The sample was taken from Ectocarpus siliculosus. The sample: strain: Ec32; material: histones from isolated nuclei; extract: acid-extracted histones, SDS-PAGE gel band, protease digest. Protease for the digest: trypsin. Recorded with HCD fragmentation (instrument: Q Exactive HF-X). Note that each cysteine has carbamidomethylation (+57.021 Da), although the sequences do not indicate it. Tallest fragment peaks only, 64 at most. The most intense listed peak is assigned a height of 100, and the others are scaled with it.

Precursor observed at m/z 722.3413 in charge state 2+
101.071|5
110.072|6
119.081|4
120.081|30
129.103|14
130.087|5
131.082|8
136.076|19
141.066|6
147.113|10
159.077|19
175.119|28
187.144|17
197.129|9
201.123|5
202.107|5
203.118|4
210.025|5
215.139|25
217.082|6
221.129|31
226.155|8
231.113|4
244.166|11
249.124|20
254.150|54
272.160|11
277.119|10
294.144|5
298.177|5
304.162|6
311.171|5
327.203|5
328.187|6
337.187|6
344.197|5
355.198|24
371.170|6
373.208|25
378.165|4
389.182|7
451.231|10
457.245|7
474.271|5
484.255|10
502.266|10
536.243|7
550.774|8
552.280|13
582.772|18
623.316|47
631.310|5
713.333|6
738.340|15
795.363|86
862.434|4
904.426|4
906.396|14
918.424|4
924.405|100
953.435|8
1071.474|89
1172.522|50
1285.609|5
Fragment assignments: 175.119 y1 +R, 304.162 y2 +E, 451.231 y3 +F, 552.280 y4 +T, 623.316 y5 +A, 738.340 y6 +D, 795.363 y7 +G, 924.405 y8 +E, 1071.474 y9 +F, 536.243 y9^2, 1172.522 y10 +T, 1285.609 y11 +L, 159.077 b2 +GT, 272.160 b3 +L, 373.208 b4 +T, 389.182 y7-H2O^2, 906.396 y8-H2O, 141.066 b2-H2O, 254.150 b3-H2O, 355.198 b4-H2O, 502.266 b5-H2O, 631.310 b6-H2O, 131.082 a2, 244.166 a3, 713.333 precursor-H2O^2, 187.144 int(TL-CO), 197.129 int(TL-H2O), 215.139 int(TL), 221.129 int(TF-CO), 231.113 int(TF-H2O), 249.124 int(TF), 277.119 int(FE), 378.165 int(TFE), 120.081 F immonium
Shortlist:
1. GTLTFEGDATFER	0.99
Chemical formula: C63H94N16O23
Monoisotopic mass: 1442.6678 Da
Precursor error: +0.2 ppm
Bonds covered: 11 of 12
Measured neutral mass: 1442.668 Da
Order not fixed by the main ion series: G1-T2